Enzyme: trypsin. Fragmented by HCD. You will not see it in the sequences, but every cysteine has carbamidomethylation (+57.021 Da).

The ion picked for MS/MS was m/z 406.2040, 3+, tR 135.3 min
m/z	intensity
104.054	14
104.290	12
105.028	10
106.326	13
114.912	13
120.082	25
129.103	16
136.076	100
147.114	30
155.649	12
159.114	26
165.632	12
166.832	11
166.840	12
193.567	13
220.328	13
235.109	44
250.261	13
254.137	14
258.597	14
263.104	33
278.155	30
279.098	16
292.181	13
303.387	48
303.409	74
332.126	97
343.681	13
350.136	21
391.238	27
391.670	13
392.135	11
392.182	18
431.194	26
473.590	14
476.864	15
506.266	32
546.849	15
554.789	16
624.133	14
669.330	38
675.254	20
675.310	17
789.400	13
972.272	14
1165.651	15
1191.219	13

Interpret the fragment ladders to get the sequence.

Taking the precursor at m/z 406.2040 with its charge of 3+, we get a neutral mass of 1215.590 Da.

Starting from water plus a proton (19.018), the y series reads from the C-terminus:
y1 147.114: +128.096 = K
y2 278.155: +131.041 = M
y3 391.238: +113.083 = L/I
y4 506.266: +115.028 = D
y5 669.330: +163.064 = Y
Going from the last y ion to the whole peptide (MH+): 547.27 = an unresolved gap

b ions: N-terminus first, starting mass one proton (1.007):
b2 263.104: +262.097 = possibly D + F, or M + M (order not shown)
b3 350.136: +87.032 = S

Joining the ladders at b 350.136 and y 669.330: 198.14 = perhaps V + V

These singly charged ions give only part of the sequence: <gap 262.097>S<gap 198.14>YDLMK. Leu and Ile weigh the same, so both are written L.

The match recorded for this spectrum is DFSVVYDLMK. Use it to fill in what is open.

- DF: calculated 262.095, observed 262.097
- VV: calculated 198.137, observed 198.14
Whole peptide: calculated 1215.585 Da, measured 1215.590.

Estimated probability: 99%
Peak assignments: 147.114: y(1) +K | 278.155: y(2) +M | 391.238: y(3) +L | 506.266: y(4) +D | 669.330: y(5) +Y | 263.104: b(2) +DF | 350.136: b(3) +S | 129.103: y(1)-H2O | 332.126: b(3)-H2O | 431.194: b(4)-H2O | 235.109: a(2) | 279.098: YD internal | 392.182: YDL internal | 104.054: imm. M | 120.082: imm. F | 136.076: imm. Y